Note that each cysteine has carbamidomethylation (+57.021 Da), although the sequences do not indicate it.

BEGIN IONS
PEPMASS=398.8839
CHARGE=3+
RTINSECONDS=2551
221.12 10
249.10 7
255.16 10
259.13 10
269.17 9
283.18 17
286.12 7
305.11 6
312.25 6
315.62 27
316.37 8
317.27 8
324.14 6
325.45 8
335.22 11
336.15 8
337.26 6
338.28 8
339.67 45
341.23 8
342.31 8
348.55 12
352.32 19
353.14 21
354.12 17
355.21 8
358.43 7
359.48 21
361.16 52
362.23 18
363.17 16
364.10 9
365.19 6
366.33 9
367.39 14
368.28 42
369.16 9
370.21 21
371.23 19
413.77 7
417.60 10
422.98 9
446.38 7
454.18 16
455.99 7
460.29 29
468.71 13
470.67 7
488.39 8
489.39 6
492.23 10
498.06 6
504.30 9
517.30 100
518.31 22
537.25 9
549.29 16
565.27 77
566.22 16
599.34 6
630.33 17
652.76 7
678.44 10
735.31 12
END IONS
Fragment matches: 361.16 y2 +WR, 460.29 y3 +V, 517.30 y4 +G, 259.13 y4++, 630.33 y5 +L, 315.62 y5++, 565.27 b5, 283.18 b5++, 339.67 b6++ +L, 735.31 b7 +G, 368.28 b7++, 362.23 y2 isotope, 518.31 y4 isotope, 566.22 b5 isotope
Matches:
  HLEGQLGVWR 0.90
Chemical formula: C54H83N17O14 | Monoisotopic mass: 1193.6305 Da | Matched intensity: 49% | Backbone bonds with an ion: 4 of 9 | Protein match: Uncharacterized protein (TCDM_07495, V5DAE9) | Neutral mass: 1193.630 Da | Order not fixed by the main ion series: H1-Q5, W9-R10

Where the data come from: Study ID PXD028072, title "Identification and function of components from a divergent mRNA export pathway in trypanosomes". Derived from Trypanosoma cruzi Dm28c. Proteolysis: trypsin. Instrument used: LTQ Orbitrap XL ETD. Low-resolution MS/MS; allow 0.5 m/z on fragment masses.